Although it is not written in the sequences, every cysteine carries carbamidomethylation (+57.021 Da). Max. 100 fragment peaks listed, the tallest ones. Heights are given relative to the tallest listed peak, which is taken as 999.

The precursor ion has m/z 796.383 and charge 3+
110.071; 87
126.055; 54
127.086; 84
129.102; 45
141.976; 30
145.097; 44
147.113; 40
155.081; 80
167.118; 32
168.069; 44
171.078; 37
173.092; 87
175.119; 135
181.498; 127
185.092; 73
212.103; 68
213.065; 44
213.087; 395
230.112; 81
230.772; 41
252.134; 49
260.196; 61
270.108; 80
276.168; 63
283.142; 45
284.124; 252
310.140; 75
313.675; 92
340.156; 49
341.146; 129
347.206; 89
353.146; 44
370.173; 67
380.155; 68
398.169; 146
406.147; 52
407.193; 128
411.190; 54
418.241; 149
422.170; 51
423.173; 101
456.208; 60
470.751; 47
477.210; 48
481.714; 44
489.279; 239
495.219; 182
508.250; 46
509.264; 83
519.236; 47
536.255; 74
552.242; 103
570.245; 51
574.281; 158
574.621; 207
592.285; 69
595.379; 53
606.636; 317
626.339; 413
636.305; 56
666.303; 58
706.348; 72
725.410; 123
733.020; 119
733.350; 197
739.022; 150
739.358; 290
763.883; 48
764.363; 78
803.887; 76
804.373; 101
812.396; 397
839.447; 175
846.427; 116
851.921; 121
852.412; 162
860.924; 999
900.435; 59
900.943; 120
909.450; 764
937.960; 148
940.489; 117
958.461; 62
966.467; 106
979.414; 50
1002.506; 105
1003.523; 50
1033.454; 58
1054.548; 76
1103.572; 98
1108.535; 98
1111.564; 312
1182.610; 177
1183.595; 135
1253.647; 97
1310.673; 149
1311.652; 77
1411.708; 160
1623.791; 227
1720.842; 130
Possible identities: {"ATPDAGGPPPDTGAAGNTNVHAAATR": "99%"}
Modifications: none
Elemental formula: C98H155N33O37
Share of listed intensity explained: 70%
Bonds covered: 22 of 25
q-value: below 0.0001
Species: Toxoplasma gondii
Measured neutral mass: 2386.127 Da
Residues the ladder does not order: A1-T2, P3-A5
Fragment ions: 110.071 = immonium H; 145.097 = a2; 155.081 = b2-H2O; 173.092 = b2; 175.119 = y1; 185.092 = internal PD-CO; 212.103 = internal GGP; 213.087 = internal PD; 230.112 = internal TGA; 252.134 = b3-H2O; 276.168 = y2; 283.142 = internal AGGP; 284.124 = internal PDA; 310.140 = internal PPD; 313.675 = y6²⁺; 341.146 = internal PDAG; 347.206 = y3; 398.169 = internal PDAGG; 407.193 = internal PPPD; 411.190 = internal PPDT; 418.241 = y4; 456.208 = b5; 470.751 = y9²⁺; 489.279 = y5; 495.219 = b6-H2O; 552.242 = b7-H2O; 570.245 = b7; 626.339 = y6; 706.348 = y15²⁺; 725.410 = y7; 739.022 = y24³⁺; 739.358 = y24³⁺ iso1; 763.883 = y16²⁺; 764.363 = b9; 803.887 = y17-NH3²⁺; 812.396 = y17²⁺; 839.447 = y8; 851.921 = y18-H2O²⁺; 852.412 = y18-NH3²⁺; 860.924 = y18²⁺; 900.435 = y19-H2O²⁺; 900.943 = y19-NH3²⁺; 909.450 = y19²⁺; 937.960 = y20²⁺; 940.489 = y9; 966.467 = y21²⁺; 1054.548 = y10; 1111.564 = y11; 1182.610 = y12; 1253.647 = y13; 1310.673 = y14; 1411.708 = y15; 1623.791 = y17; 1720.842 = y18

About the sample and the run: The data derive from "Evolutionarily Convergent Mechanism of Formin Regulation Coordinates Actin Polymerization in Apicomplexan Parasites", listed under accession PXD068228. The sample was taken from Toxoplasma gondii ME49. Sample conditions: strain: ME49; extract: in-gel tryptic digest. The proteins underwent trypsin digestion. The measurements were made on Orbitrap Eclipse.